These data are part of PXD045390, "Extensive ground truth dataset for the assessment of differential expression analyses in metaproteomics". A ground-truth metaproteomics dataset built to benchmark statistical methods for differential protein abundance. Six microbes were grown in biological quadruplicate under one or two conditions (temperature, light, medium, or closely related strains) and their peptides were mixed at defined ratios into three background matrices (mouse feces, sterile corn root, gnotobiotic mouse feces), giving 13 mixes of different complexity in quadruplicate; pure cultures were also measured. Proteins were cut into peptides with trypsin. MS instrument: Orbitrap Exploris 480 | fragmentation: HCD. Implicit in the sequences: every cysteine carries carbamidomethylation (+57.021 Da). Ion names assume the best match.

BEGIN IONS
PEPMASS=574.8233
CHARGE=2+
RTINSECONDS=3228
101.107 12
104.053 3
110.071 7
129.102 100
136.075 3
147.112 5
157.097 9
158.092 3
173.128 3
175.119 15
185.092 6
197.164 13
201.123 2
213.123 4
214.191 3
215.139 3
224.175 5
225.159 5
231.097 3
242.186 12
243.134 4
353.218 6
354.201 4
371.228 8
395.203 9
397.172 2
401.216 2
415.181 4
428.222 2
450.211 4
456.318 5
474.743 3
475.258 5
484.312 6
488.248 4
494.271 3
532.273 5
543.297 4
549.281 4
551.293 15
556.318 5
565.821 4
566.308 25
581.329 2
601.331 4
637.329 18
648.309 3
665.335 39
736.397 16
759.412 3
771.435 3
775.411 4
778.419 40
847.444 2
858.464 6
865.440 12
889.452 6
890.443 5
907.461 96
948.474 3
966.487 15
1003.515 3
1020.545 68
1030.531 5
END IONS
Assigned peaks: 175.12: y1, 395.20: y3, 494.27: y4, 551.29: y5, 665.34: y6, 778.42: y7, 907.46: y8, 1020.55: y9, 242.19: b2, 371.23: b3, 484.31: b4, 158.09: y1-NH3, 648.31: y6-NH3, 889.45: y8-H2O, 890.44: y8-NH3, 1003.52: y9-NH3, 224.18: b2-H2O, 225.16: b2-NH3, 353.22: b3-H2O, 354.20: b3-NH3, 581.33: b5-NH3, 101.11: a1, 214.19: a2, 456.32: a4, 565.82: precursor-H2O^2, 566.31: precursor-NH3^2, 129.10: internal-GV-CO, 157.10: internal-GV, 215.14: internal-LE-CO, 243.13: internal-LE, 136.08: immonium Y
Suggested sequence: KLEINGVGYR
P(correct): 0.99
Modifications: none
Formula: C51H85N15O15
Theoretical neutral mass: 1147.6350 Da
Precursor error: -2.5 ppm
Share of listed intensity explained: 74%
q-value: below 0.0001
Neutral mass: 1147.632 Da
Probable co-eluting peptide: SPTEVAYVER [z=2] - 185.09: b2, 415.18: b4, 637.33: y5, 736.40: y6, 865.44: y7, 966.49: y8